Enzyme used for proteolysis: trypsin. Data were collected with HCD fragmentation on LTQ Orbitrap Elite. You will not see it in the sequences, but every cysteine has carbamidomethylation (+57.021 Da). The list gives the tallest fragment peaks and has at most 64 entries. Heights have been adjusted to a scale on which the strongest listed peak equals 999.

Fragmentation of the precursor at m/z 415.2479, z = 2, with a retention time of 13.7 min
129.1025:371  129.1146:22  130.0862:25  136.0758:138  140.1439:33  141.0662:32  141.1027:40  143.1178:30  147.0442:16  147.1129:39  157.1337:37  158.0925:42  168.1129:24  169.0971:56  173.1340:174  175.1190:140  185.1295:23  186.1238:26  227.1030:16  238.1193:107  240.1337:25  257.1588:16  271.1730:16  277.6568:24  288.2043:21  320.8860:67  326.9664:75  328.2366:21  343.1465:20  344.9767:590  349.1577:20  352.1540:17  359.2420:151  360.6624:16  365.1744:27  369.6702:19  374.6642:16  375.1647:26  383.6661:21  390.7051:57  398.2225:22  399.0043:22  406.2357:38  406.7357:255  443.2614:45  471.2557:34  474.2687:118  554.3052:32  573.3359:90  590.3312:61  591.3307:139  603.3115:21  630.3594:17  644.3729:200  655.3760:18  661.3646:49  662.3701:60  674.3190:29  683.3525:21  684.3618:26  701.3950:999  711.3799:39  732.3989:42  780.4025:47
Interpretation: KGAVDAIR (0.99)
PTMs: none; Monoisotopic mass: 828.4818 Da; Cleavages seen: 7 of 7; Neutral mass: 828.481 Da; Residues the ladder does not order: none
Fragment matches:
129.1025:371(unassigned)  129.1146:22(imm R)  130.0862:25(unassigned)  136.0758:138(unassigned)  140.1439:33(unassigned)  141.0662:32(unassigned)  141.1027:40(unassigned)  143.1178:30(unassigned)  147.0442:16(unassigned)  147.1129:39(unassigned)  157.1337:37(int(AI-CO))  158.0925:42(y1-NH3)  168.1129:24(b2-H2O)  169.0971:56(b2-NH3)  173.1340:174(unassigned)  175.1190:140(y1)  185.1295:23(int(AI))  186.1238:26(b2)  227.1030:16(unassigned)  238.1193:107(unassigned)  240.1337:25(b3-NH3)  257.1588:16(b3)  271.1730:16(y2-NH3)  277.6568:24(unassigned)  288.2043:21(y2)  320.8860:67(unassigned)  326.9664:75(unassigned)  328.2366:21(unassigned)  343.1465:20(unassigned)  344.9767:590(unassigned)  349.1577:20(unassigned)  352.1540:17(unassigned)  359.2420:151(y3)  360.6624:16(unassigned)  365.1744:27(unassigned)  369.6702:19(unassigned)  374.6642:16(unassigned)  375.1647:26(unassigned)  383.6661:21(unassigned)  390.7051:57(unassigned)  398.2225:22(unassigned)  399.0043:22(unassigned)  406.2357:38(unassigned)  406.7357:255(prec-NH3^2)  443.2614:45(a5)  471.2557:34(b5)  474.2687:118(y4)  554.3052:32(unassigned)  573.3359:90(y5)  590.3312:61(unassigned)  591.3307:139(unassigned)  603.3115:21(unassigned)  630.3594:17(unassigned)  644.3729:200(y6)  655.3760:18(b7)  661.3646:49(unassigned)  662.3701:60(unassigned)  674.3190:29(unassigned)  683.3525:21(unassigned)  684.3618:26(y7-NH3)  701.3950:999(y7)  711.3799:39(unassigned)  732.3989:42(unassigned)  780.4025:47(unassigned)